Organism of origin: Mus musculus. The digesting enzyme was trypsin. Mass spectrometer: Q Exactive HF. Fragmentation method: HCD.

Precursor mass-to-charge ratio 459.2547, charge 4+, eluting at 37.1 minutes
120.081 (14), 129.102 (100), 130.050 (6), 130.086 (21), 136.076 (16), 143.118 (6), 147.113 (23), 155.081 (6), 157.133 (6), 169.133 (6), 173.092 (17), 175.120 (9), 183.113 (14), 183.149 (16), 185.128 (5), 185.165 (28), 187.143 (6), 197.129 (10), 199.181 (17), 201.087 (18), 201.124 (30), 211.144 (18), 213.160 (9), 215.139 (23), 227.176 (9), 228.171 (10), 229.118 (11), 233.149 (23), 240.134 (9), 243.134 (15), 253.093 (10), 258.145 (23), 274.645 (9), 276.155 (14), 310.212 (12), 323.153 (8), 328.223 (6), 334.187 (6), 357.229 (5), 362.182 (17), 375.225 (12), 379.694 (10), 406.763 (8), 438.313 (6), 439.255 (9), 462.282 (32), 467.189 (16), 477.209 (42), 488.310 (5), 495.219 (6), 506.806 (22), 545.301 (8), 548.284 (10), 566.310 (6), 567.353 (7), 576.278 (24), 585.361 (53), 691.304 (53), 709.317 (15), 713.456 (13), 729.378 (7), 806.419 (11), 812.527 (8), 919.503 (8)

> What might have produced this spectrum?
#1 ELHDVDLAEVKPLVEK, 99%

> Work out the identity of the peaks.
129.10 (y1-H2O+) | 130.09 (y1-NH3+) | 147.11 (y1+) | 157.13 (int LA-CO) | 173.09 (int AE-CO) | 183.15 (int PL-CO) | 185.13 (int LA) | 185.17 (int LV-CO) | 201.09 (int AE) | 201.12 (int DL-CO) | 211.14 (int PL) | 213.16 (int LV) | 215.14 (a2+) | 228.17 (int VK) | 229.12 (int DL) | 243.13 (b2+) | 253.09 (int HD) | 258.15 (y2-H2O+) | 276.16 (y2+) | 310.21 (int PLV) | 357.23 (y6++) | 362.18 (b3-H2O+) | 375.23 (y3+) | 406.76 (y7++) | 439.26 (int PLVE) | 462.28 (y8-H2O++) | 467.19 (int HDVD) | 477.21 (b4-H2O+) | 488.31 (y4+) | 495.22 (b4+) | 506.81 (y9++) | 567.35 (y5-H2O+) | 576.28 (b5-H2O+) | 585.36 (y5+) | 691.30 (b6-H2O+) | 709.32 (b6+) | 713.46 (y6+) | 812.53 (y7+)

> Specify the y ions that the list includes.
y1, y2, y3, y4, y5, y6, y7 and y9.